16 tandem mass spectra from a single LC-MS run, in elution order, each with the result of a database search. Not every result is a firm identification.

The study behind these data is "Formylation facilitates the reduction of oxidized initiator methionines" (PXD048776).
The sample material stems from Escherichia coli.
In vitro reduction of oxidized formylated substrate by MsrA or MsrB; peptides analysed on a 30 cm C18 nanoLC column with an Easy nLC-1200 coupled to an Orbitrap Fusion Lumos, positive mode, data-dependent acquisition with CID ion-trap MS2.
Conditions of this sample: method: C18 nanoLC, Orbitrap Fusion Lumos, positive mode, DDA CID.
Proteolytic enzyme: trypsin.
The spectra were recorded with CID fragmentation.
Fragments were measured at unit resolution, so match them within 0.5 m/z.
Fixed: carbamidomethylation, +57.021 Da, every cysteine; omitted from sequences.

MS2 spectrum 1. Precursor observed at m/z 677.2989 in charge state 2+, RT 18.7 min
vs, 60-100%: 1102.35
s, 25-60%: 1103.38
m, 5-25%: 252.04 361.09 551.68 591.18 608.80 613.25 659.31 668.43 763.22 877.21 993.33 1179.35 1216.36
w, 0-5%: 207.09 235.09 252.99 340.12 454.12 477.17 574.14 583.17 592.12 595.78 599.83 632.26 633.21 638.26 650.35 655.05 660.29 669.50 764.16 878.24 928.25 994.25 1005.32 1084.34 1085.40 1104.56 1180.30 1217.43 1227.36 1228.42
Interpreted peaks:
361.09: y3+ +ADR
763.22: y6+ +PSW[+31.9898]
877.21: y7+ +N
1102.35: y9+ +PQ
551.68: y9++
1216.36: y10+ +N
608.80: y10++
252.04: b2+ +HN
477.17: b4+ +PQ
591.18: b5+ +N
993.33: b8+ +PSW[+31.9898]
1179.35: b10+ +AD
599.83: y10-H2O++
235.09: b2-NH3+
668.43: precursor-H2O++
592.12: b5+ 13C
764.16: y6+ 13C
878.24: y7+ 13C
994.25: b8+ 13C
1103.38: y9+ 13C
1180.30: b10+ 13C
1217.43: y10+ 13C
Interpretation: HNPQNPSW[+31.9898]ADR
How sure: fairly confident
Theoretical neutral mass: 1352.5858 Da
Bond coverage: 6 of 10
Precursor neutral mass: 1352.583 Da

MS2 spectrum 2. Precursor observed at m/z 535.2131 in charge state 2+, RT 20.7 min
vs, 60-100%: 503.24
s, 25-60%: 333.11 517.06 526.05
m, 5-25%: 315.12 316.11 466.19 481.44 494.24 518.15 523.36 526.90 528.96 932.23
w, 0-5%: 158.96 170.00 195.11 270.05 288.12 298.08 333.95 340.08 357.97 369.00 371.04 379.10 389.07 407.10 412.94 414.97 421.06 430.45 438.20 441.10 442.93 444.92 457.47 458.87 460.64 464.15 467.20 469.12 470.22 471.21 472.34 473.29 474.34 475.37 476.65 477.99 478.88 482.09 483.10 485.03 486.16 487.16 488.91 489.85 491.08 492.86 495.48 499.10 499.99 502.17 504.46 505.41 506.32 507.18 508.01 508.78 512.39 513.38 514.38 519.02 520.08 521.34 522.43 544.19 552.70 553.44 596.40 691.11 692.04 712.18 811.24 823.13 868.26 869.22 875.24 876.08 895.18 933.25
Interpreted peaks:
379.10: y3+ +GM[+15.9949]R
712.18: y6+ +GFE
875.24: y7+ +M[+31.9898]
932.23: y8+ +G
195.11: b2+ +HG
691.11: b6+
340.08: b3-H2O+
526.05: precursor-H2O++
692.04: b6+ 13C
876.08: y7+ 13C
933.25: y8+ 13C
Interpretation: HGM[+31.9898]GFEGM[+15.9949]R
How sure: tentative
Precursor neutral mass: 1068.412 Da

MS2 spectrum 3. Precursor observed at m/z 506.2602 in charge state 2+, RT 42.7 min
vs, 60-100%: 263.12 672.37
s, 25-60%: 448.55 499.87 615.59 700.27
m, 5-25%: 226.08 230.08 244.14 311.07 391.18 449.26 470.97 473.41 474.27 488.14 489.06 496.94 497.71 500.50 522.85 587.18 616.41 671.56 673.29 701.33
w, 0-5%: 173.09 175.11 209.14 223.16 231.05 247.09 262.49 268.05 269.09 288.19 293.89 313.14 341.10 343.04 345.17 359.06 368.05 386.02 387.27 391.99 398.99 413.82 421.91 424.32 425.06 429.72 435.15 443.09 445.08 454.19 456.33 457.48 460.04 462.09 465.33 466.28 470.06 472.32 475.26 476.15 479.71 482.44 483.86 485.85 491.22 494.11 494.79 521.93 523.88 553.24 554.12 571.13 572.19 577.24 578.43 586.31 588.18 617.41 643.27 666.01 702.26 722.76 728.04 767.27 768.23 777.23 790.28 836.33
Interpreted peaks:
345.17: y3+ +GLR
473.41: y4+ +Q
586.31: y5+ +L
643.27: y6+ +G
700.27: y7+ +G
424.32: y8++ +M[+15.9949]
311.07: b2+ +YM[+15.9949]
368.05: b3+ +G
456.33: y4-NH3+
496.94: precursor-H2O++
457.48: y4-NH3+ 13C
474.27: y4+ 13C
701.33: y7+ 13C
Interpretation: YM[+15.9949]GGLQGLR isolated at M+1
How sure: fairly confident
Theoretical neutral mass: 1009.5015 Da
Bond coverage: 6 of 8
Precursor neutral mass: 1010.506 Da (M+1 peak)

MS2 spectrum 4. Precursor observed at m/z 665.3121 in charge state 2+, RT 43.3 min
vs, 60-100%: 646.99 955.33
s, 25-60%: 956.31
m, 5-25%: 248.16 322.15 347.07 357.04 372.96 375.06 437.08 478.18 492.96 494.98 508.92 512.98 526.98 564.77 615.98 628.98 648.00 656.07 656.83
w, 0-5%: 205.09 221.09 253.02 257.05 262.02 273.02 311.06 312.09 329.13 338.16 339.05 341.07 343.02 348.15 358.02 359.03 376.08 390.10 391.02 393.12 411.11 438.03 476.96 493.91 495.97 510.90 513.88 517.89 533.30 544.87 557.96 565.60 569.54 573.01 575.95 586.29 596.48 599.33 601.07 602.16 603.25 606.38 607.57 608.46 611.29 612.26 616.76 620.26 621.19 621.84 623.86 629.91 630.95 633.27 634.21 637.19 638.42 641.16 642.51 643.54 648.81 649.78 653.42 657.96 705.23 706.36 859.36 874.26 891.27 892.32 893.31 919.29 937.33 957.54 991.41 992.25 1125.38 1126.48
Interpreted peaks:
248.16: y2+ +TK
611.29: y5+ +SIY
955.33: y8+ +PSC
478.18: y8++
1125.38: y10+ +GI
205.09: b2+ +GM[+15.9949]
262.02: b3+ +G
375.06: b4+ +I
357.04: b4-H2O+
347.07: a4+
656.07: precursor-H2O++
358.02: b4-H2O+ 13C
376.08: b4+ 13C
612.26: y5+ 13C
956.31: y8+ 13C
1126.48: y10+ 13C
Interpretation: GM[+15.9949]GIPSCSIYTK
How sure: confident
Theoretical neutral mass: 1328.6105 Da
Bond coverage: 5 of 11
Precursor neutral mass: 1328.610 Da

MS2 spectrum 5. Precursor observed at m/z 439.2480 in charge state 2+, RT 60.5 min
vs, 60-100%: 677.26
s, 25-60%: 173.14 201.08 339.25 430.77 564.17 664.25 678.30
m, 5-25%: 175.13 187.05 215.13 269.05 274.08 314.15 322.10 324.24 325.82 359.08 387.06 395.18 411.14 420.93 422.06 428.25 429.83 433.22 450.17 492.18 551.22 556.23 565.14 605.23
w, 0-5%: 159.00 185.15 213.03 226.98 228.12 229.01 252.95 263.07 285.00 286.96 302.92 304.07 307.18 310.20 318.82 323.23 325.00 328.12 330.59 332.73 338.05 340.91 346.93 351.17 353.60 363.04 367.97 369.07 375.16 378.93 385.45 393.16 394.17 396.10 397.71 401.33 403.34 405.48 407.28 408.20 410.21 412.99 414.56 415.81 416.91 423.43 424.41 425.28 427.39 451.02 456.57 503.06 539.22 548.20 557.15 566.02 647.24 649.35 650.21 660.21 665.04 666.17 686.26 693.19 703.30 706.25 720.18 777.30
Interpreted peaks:
175.13: y1+ +R
322.10: y2+ +F
450.17: y3+ +Q
564.17: y4+ +N
677.26: y5+ +L
339.25: y5++
201.08: b2+ +SL
314.15: b3+ +L
428.25: b4+ +N
556.23: b5+ +Q
703.30: b6+ +F
411.14: b4-NH3+
539.22: b5-NH3+
173.14: a2+
451.02: y3+ 13C
565.14: y4+ 13C
678.30: y5+ 13C
Interpretation: SLLNQFR
How sure: confident
Theoretical neutral mass: 876.4818 Da
Bond coverage: 5 of 6
Precursor neutral mass: 876.481 Da

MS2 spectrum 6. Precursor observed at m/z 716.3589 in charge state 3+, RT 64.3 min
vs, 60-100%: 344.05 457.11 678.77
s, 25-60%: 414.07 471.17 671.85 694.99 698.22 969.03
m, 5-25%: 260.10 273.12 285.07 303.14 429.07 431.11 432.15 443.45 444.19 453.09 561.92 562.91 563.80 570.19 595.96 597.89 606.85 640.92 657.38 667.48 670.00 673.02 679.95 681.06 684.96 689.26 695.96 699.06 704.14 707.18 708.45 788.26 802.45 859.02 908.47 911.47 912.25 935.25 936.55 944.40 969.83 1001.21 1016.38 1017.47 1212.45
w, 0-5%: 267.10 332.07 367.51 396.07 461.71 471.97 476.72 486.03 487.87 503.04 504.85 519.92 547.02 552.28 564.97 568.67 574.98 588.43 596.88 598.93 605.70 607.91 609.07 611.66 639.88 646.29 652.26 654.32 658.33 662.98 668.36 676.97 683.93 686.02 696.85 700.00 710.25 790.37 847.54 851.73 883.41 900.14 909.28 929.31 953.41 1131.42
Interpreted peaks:
1016.38: y9+
606.85: y11++ +PV
847.54: y15++
969.03: y18++ +N[+0.9840]GA
1017.47: y19++ +P
678.77: y19+++
788.26: b8+
1131.42: b11+ +FPV
802.45: b15++
859.02: b16++ +I
908.47: b17++ +V
1001.21: b19++ +AN
911.47: y17++ or y8-H2O+
935.25: b9+ or b18-H2O++
Interpretation: LPN[+0.9840]GANYGFPVSTM[+15.9949]HIVANK
How sure: leaning
Competing matches: LPNGAN[+0.9840]YGFPVSTM[+15.9949]HIVANK [doubtful]
Too few site-determining ions to place the modification firmly.
Precursor neutral mass: 2146.055 Da

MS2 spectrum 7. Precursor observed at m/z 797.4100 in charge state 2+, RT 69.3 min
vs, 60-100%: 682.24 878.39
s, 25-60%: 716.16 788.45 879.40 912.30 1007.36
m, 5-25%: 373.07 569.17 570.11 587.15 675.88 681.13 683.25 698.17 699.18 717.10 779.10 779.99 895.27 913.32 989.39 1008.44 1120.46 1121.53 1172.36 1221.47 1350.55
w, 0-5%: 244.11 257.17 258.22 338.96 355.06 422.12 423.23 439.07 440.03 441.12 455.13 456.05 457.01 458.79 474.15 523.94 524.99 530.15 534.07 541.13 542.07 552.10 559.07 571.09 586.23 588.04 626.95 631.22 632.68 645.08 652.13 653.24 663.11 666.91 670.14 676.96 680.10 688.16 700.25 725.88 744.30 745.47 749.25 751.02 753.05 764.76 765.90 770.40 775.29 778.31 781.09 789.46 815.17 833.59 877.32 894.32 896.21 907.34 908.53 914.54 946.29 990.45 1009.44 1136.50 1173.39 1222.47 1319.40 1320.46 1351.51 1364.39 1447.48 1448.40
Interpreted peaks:
244.11: y2+ +PK
631.22: y6+
744.30: y7+ +L
1136.50: y10+ +QTY
1350.55: b12+
440.03: b4-H2O+
569.17: b5-NH3+
1221.47: a11+
788.45: precursor-H2O++
570.11: b5-NH3+ 13C
745.47: y7+ 13C
1351.51: b12+ 13C
Interpretation: QTDLQTYLTANTPK
How sure: fairly confident
Theoretical neutral mass: 1592.8046 Da
Bond coverage: 4 of 13
Precursor neutral mass: 1592.805 Da

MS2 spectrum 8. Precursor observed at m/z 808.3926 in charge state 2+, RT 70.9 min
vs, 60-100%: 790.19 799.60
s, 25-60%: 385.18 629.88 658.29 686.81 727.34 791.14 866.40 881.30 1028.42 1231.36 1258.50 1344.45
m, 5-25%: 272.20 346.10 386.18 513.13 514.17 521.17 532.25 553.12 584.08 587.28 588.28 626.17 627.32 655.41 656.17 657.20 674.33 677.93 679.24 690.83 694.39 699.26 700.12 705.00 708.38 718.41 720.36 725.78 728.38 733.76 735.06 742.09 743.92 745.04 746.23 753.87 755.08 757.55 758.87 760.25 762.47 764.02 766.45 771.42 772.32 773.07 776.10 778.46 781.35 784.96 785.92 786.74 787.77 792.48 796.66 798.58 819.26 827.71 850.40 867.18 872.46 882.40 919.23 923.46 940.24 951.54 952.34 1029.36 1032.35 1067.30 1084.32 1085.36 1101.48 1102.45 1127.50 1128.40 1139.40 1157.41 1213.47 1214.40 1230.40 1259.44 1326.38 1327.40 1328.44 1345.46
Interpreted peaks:
385.18: y3+ +IPR
532.25: y4+ +F
679.24: y5+ +F
881.30: y7+ +N[+0.9840]S
1028.42: y8+ +M[+15.9949]
1127.50: y9+ +V
708.38: y12++ +SNS
758.87: y13++ +T
1084.32: b10+
1231.36: b11+ +F
1344.45: b12+ +I
919.23: b9-H2O+
1067.30: b10-NH3+
1213.47: b11-H2O+
1214.40: y10+ or b11-NH3+
799.60: precursor-H2O++
386.18: y3+ 13C
882.40: y7+ 13C
1029.36: y8+ 13C
1085.36: b10+ 13C
1128.40: y9+ 13C
1345.46: b12+ 13C
Interpretation: VTSNSVM[+15.9949]N[+0.9840]SFFIPR
How sure: confident
Theoretical neutral mass: 1614.7712 Da
Bond coverage: 9 of 13
Precursor neutral mass: 1614.771 Da

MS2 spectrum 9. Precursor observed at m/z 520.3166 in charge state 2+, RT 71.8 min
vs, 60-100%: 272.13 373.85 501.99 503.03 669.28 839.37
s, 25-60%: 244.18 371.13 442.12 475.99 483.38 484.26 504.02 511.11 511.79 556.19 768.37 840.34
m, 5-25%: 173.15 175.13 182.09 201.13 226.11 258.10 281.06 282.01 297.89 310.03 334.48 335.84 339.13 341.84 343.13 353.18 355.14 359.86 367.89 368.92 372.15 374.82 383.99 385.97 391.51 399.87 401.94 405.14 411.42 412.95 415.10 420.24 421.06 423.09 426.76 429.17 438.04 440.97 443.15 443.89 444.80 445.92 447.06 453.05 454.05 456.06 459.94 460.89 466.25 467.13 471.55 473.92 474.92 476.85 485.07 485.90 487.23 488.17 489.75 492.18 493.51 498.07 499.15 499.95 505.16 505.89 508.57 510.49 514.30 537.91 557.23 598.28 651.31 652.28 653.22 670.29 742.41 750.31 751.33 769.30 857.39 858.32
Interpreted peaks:
175.13: y1+ +R
272.13: y2+ +P
442.12: y4+ +AV
556.19: y5+ +N
669.28: y6+ +L
839.37: y8+ +GL
201.13: b2+ +SI
258.10: b3+ +G
484.26: b5+ +LL
598.28: b6+ +N
768.37: b8+ +AV
466.25: b5-H2O+
651.31: b7-H2O+
750.31: b8-H2O+
343.13: a4+
353.18: b4-H2O+ or y3-H2O+
371.13: y3+ or b4+
652.28: b7-NH3+ or y6-NH3+
511.11: precursor-H2O++
485.07: b5+ 13C
557.23: y5+ 13C
670.29: y6+ 13C
769.30: b8+ 13C
840.34: y8+ 13C
Interpretation: SIGLLNAVPR
How sure: confident
Theoretical neutral mass: 1038.6186 Da
Bond coverage: 7 of 9
Precursor neutral mass: 1038.619 Da

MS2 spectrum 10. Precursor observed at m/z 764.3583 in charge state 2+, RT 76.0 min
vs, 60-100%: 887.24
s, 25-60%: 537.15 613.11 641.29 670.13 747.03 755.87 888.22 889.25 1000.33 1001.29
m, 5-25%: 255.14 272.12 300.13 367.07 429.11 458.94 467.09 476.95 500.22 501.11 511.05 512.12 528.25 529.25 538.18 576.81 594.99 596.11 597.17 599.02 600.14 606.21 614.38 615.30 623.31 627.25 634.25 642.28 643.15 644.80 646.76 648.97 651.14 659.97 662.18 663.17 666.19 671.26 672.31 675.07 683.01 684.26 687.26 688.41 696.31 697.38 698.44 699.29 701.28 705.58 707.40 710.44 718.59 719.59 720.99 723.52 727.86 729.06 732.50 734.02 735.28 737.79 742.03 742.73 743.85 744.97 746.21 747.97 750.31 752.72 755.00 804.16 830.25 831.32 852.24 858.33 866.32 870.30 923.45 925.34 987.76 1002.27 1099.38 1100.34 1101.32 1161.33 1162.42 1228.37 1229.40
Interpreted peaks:
367.07: y3+ +HPN
613.11: y5+ +M[+15.9949]V
670.13: y6+ +G
830.25: y7+ +C
887.24: y8+ +G
1000.33: y9+ +L
1099.38: y10+ +V
1228.37: y11+ +E
300.13: b2+ +WL
429.11: b3+ +E
528.25: b4+ +V
641.29: b5+ +L
858.33: b7+ +GC
1161.33: b10+ +GM[+15.9949]V
623.31: b5-H2O+
272.12: a2+
500.22: a4+
642.28: b5+ 13C
831.32: y7+ 13C
888.22: y8+ 13C
1001.29: y9+ 13C
1162.42: b10+ 13C
1229.40: y11+ 13C
Interpretation: WLEVLGCGM[+15.9949]VHPN
How sure: confident
Theoretical neutral mass: 1526.7010 Da
Bond coverage: 8 of 12
Precursor neutral mass: 1526.702 Da

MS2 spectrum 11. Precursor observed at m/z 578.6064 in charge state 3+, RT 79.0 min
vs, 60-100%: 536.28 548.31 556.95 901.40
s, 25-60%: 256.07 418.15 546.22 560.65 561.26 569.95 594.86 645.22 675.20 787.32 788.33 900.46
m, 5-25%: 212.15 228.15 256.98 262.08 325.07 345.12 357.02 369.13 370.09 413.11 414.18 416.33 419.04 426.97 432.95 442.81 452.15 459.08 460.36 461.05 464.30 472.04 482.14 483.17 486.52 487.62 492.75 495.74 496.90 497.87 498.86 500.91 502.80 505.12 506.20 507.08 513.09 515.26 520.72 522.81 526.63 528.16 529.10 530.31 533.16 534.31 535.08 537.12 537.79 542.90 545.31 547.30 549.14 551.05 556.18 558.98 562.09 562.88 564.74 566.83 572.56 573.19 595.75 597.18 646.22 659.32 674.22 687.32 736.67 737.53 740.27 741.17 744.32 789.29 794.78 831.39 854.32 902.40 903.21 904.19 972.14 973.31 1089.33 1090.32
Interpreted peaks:
262.08: y2+ +DK
418.15: y4+ +GV
546.22: y5+ +Q
645.22: y6+ +V
744.32: y7+ +V
831.39: y8+ +S
416.33: y8++
497.87: y9++ +Y
740.27: b7+
452.15: b8++ +Y
495.74: b9++ +S
1089.33: b10+ +V
594.86: b11++ +V
687.32: b13++ +QG
536.28: b10-H2O++
545.31: b10++ or y10-H2O++
419.04: y4+ 13C
646.22: y6+ 13C
741.17: b7+ 13C
1090.32: b10+ 13C
Interpretation: SGGM[+15.9949]YDIYSVVQGVDK
How sure: fairly confident
Theoretical neutral mass: 1732.7978 Da
Bond coverage: 8 of 15
Precursor neutral mass: 1732.797 Da

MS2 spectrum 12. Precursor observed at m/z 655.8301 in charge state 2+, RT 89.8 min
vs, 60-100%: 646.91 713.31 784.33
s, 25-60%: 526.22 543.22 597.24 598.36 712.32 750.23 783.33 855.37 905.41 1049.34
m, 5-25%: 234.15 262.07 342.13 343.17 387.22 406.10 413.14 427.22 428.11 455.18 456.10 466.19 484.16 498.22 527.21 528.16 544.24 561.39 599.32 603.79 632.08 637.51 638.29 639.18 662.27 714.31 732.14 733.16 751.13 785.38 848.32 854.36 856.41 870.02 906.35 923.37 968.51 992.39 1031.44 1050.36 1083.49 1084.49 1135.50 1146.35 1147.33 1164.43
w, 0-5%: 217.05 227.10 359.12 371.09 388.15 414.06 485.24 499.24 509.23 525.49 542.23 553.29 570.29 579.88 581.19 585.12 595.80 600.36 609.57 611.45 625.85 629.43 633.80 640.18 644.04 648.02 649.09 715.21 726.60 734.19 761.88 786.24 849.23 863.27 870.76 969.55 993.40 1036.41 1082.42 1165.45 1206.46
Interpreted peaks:
359.12: y3+ +LVK
561.39: y4+ +W[+15.9949]
662.27: y5+ +T
848.32: y6+ +W
905.41: y7+ +G
992.39: y8+ +S
1049.34: y9+ +G
262.07: b2+ +NF
406.10: b4+ +GS
750.23: b7+ +GWT
1164.43: b10+ +W[+15.9949]LV
342.13: y3-NH3+
543.22: y4-H2O+
1031.44: y9-H2O+
632.08: b6-NH3+
733.16: b7-NH3+
234.15: a2+
646.91: precursor-H2O++
734.19: b7-NH3+ 13C
751.13: b7+ 13C
849.23: y6+ 13C
906.35: y7+ 13C
993.40: y8+ 13C
1050.36: y9+ 13C
1165.45: b10+ 13C
Interpretation: NFGSGWTW[+15.9949]LVK
How sure: fairly confident
Theoretical neutral mass: 1309.6455 Da
Bond coverage: 8 of 10
Precursor neutral mass: 1309.646 Da

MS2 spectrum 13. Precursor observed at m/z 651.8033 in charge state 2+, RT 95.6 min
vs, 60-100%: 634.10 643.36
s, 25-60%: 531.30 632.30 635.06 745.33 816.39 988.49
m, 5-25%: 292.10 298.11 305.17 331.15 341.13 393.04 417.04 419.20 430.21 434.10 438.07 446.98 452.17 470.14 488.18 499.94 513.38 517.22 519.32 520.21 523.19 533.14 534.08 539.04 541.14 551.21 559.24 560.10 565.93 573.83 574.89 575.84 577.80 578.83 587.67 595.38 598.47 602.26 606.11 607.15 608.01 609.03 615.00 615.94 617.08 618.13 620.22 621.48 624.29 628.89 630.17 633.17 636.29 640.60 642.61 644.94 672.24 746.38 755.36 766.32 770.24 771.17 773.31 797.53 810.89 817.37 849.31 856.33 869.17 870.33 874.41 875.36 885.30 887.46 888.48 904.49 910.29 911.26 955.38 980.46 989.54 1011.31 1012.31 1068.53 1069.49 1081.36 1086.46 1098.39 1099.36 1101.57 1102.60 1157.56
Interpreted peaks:
292.10: y2+ +SW
393.04: y3+ +T
607.15: y5+ +DV
770.24: y6+ +Y
869.17: y7+ +V
434.10: b4+
533.14: b5+ +V
910.29: b8+ +YDV
1011.31: b9+ +T
1098.39: b10+ +S
417.04: b4-NH3+
1081.36: b10-NH3+
642.61: precursor-H2O++
771.17: y6+ 13C
870.33: y7+ 13C
Interpretation: NYGVVYDVTSW
How sure: tentative
Precursor neutral mass: 1301.592 Da

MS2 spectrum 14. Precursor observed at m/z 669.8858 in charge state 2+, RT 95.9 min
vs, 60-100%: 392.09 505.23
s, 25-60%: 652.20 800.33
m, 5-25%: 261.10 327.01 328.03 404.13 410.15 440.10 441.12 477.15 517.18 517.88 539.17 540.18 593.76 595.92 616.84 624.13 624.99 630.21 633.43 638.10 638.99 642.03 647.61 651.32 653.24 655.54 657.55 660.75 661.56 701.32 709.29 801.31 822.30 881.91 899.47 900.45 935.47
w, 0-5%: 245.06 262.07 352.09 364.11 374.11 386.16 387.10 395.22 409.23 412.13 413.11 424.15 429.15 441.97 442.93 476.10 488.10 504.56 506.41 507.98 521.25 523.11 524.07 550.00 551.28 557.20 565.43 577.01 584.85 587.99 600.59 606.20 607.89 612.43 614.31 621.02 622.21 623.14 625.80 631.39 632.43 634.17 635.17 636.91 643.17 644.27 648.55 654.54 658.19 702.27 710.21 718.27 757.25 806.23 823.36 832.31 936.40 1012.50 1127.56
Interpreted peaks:
404.13: y3+ +QEK
517.18: y4+ +L
630.21: y5+ +L
701.32: y6+ +A
800.33: y7+ +V
899.47: y8+ +V
1012.50: y9+ +I
1127.56: y10+ +D
327.01: b3+ +[+26.0157]-AND
440.10: b4+ +I
539.17: b5+ +V
638.10: b6+ +V
709.29: b7+ +A
822.30: b8+ +L
935.47: b9+ +L
392.09: y7-H2O++
441.12: y8-H2O++
521.25: b5-H2O+
412.13: a4+
660.75: precursor-H2O++
631.39: y5+ 13C
638.99: b6+ 13C
702.27: y6+ 13C
710.21: b7+ 13C
801.31: y7+ 13C
823.36: b8+ 13C
900.45: y8+ 13C
936.40: b9+ 13C
Interpretation: [+26.0157]-ANDIVVALLQEK
How sure: fairly confident
Theoretical neutral mass: 1337.7555 Da
Bond coverage: 8 of 11
Precursor neutral mass: 1337.757 Da

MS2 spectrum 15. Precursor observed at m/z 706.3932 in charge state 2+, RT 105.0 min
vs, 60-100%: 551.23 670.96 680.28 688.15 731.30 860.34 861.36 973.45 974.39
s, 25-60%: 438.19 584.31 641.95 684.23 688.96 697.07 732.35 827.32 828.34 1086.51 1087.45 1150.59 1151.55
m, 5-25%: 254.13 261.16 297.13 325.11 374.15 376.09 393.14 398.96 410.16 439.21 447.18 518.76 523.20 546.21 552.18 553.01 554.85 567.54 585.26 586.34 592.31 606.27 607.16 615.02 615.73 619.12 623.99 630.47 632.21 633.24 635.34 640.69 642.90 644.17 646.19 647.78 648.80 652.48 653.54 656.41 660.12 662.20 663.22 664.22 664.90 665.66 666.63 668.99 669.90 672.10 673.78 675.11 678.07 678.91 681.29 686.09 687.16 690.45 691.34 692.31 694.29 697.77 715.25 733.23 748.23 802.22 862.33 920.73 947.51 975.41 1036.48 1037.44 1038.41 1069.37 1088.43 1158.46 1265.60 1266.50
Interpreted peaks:
376.09: y3+ +NDK
447.18: y4+ +A
546.21: y5+ +V
633.24: y6+ +S
748.23: y7+ +D
861.36: y8+ +L
974.39: y9+ +L
1087.45: y10+ +L
1158.46: y11+ +A
254.13: b2+ +[+26.0157]-NL
325.11: b3+ +A
438.19: b4+ +L
551.23: b5+ +L
1036.48: b10+
1150.59: b11+ +N
1265.60: b12+ +D
731.30: y7-NH3+
947.51: b9-H2O+
297.13: a3+
410.16: a4+
523.20: a5+
697.07: precursor-H2O++
439.21: b4+ 13C
552.18: b5+ 13C
862.33: y8+ 13C
975.41: y9+ 13C
1088.43: y10+ 13C
1266.50: b12+ 13C
Interpretation: [+26.0157]-NLALLLDSVANDK
How sure: fairly confident
Theoretical neutral mass: 1410.7718 Da
Bond coverage: 11 of 12
Precursor neutral mass: 1410.772 Da

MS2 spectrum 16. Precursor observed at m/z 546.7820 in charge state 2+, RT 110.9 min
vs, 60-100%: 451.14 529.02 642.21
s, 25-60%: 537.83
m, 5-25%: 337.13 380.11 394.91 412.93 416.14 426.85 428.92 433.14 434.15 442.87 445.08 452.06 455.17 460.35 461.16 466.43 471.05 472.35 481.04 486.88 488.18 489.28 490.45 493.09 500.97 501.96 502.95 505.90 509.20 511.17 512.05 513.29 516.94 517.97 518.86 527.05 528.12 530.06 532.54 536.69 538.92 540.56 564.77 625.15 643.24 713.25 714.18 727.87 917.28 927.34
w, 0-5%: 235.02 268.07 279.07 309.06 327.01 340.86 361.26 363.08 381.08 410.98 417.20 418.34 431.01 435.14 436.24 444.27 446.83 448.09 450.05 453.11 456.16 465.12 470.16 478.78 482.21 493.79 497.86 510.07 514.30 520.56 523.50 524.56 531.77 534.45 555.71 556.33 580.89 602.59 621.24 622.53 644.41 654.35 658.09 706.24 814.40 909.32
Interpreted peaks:
279.07: y2+ +LF
380.11: y3+ +T
451.14: y4+ +A
621.24: y6+ +GL
529.02: b5+
642.21: b6+ +L
713.25: b7+ +A
814.40: b8+ +T
927.34: b9+ +L
433.14: y4-H2O+
455.17: b4-NH3+
511.17: b5-H2O+
625.15: b6-NH3+
537.83: precursor-H2O++
381.08: y3+ 13C
452.06: y4+ 13C
456.16: b4-NH3+ 13C
530.06: b5+ 13C
643.24: b6+ 13C
714.18: b7+ 13C
Interpretation: NDIEGLATLF
How sure: confident
Theoretical neutral mass: 1091.5499 Da
Bond coverage: 6 of 9
Precursor neutral mass: 1091.549 Da